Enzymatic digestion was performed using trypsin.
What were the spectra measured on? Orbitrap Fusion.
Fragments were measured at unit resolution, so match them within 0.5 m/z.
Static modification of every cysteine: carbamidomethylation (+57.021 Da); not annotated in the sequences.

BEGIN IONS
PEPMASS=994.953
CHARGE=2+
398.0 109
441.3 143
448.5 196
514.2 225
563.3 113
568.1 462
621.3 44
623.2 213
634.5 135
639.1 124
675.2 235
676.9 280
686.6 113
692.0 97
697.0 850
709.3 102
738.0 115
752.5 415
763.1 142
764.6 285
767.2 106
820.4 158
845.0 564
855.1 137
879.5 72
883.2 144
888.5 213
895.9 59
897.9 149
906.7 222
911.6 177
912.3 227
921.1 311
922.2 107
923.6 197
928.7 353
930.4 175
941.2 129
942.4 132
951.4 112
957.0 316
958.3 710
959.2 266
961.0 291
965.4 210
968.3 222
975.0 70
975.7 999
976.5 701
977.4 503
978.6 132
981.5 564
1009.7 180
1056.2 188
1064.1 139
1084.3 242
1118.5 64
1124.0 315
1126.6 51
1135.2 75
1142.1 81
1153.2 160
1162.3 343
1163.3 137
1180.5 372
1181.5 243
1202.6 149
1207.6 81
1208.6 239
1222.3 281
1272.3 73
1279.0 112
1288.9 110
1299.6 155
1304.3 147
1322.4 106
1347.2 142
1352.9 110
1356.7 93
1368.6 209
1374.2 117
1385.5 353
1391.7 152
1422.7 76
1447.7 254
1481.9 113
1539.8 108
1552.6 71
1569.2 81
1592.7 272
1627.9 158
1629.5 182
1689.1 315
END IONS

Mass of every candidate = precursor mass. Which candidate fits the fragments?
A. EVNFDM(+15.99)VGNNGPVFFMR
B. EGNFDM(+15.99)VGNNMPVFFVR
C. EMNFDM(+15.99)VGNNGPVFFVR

B, i.e. EGNFDM(+15.99)VGNNMPVFFVR. b and y ions matched in the spectrum: 2 for A, 12 for B and 7 for C.

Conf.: 99%
Assigned peaks:
- b(4), 448.5
- b(5), 563.3
- y(6), 764.6
- y(14) 2+, 845.0
- y(7), 895.9
- y(8), 1009.7
- y(9), 1124.0
- y(10), 1180.5
- y(10) isotope, 1181.5
- b(11)-H2O, 1207.6
- b(11)-NH3, 1208.6
- y(14), 1689.1